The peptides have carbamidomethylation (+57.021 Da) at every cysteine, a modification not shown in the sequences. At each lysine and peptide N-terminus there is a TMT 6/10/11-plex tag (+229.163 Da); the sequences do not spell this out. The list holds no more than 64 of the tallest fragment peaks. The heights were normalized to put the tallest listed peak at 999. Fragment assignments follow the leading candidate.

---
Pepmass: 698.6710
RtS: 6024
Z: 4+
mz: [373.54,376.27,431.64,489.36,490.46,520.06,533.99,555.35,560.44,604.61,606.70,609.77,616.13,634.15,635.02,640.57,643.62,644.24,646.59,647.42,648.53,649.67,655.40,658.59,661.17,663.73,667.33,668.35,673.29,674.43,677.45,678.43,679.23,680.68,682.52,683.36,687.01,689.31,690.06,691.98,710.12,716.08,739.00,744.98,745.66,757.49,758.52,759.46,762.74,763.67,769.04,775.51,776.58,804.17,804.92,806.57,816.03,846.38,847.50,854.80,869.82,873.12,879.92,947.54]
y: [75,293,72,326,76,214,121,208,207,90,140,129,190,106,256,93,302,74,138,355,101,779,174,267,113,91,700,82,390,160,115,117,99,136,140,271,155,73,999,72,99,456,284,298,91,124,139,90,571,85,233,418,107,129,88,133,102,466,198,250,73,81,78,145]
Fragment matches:
b3(2+)	373.54
y1	376.27
y2	489.36
y2 M+1	490.46
b6(2+)	520.06
b7(2+)	555.35
y3	560.44
y4	647.42
y4 M+1	648.53
b15(3+) or y10(2+)	649.67
b9(2+)	655.40
b16(3+)	673.29
y11-H2O(2+)	689.31
b17(3+)	716.08
y5-H2O	757.49
y5	775.51
y5 M+1	776.58
b12(2+)	804.17
y6	846.38
y6 M+1	847.50
b13(2+)	854.80
y7	947.54
Best candidate: GKTPPVAVTSPITHTAQSALK
Match confidence: 0.99
Other contenders: none in contention
Modifications: only the fixed ones
Elemental formula: C117[13C]12H218N29[15N]3O35
Calculated monoisotopic mass: 2790.6576 Da
Error: -1.0 ppm
Share of listed intensity explained: 42%
Backbone bonds with an ion: 13 of 20
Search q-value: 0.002
Source protein: Neuron navigator 1 (NAV1, Q8NEY1)
Measured neutral mass: 2790.655 Da

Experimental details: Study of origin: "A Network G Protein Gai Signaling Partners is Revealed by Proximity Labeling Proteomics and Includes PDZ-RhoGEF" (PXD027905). Species sampled: Homo sapiens. Protein digestion was performed with trypsin. Fragmentation by CID; spectra measured on Orbitrap Fusion. Fragments were measured at unit resolution, so match them within 0.5 m/z.